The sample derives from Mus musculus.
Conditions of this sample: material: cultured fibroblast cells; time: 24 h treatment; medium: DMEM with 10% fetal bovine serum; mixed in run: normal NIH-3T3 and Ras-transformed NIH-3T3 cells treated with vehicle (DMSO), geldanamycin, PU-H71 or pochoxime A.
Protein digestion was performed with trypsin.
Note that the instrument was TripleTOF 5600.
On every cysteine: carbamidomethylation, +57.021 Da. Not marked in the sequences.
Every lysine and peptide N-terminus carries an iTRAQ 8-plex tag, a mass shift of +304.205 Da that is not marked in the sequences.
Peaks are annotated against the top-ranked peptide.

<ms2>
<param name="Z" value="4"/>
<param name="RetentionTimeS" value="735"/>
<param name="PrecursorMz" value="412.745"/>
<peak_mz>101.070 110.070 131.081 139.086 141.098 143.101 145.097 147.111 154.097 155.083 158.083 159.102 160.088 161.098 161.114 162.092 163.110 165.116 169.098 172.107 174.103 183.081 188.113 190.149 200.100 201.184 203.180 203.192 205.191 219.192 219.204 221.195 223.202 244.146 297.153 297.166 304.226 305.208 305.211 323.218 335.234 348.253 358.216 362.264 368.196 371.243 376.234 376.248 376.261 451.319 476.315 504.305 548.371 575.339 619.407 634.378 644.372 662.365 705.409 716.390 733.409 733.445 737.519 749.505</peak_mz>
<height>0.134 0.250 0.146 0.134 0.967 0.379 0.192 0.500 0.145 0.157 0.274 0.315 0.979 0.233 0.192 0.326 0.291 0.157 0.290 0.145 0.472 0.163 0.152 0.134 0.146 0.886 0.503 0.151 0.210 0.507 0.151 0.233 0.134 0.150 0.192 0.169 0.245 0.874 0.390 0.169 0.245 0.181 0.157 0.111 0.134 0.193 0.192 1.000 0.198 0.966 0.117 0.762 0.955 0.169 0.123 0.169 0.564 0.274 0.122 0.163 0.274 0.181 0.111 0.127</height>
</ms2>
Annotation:
mz,ion
451.32,y1 +K
548.37,y2 +P
619.41,y3 +A
376.25,b1 +A
504.31,b2 +Q
575.34,b3 +A
662.37,b4 +S
733.41,b5 +A
644.37,b4-H2O
716.39,b5-NH3
348.25,a1
476.32,a2
634.38,a4
297.15,int. PAQ
101.07,imm. Q
305.21,cleaved tag
Best hit: AQASAPAQAPK
Match probability: 99%
Modified residues: only the fixed ones; Molecular formula: C58[13C]14H122N20[15N]2O21; Calculated monoisotopic mass: 1646.9565 Da; Protein match: Large ribosomal subunit protein eL29 (Rpl29, P47915); Protein's organism: Mus musculus; Precursor neutral mass: 1646.951 Da; Residues the ladder does not order: P6-Q8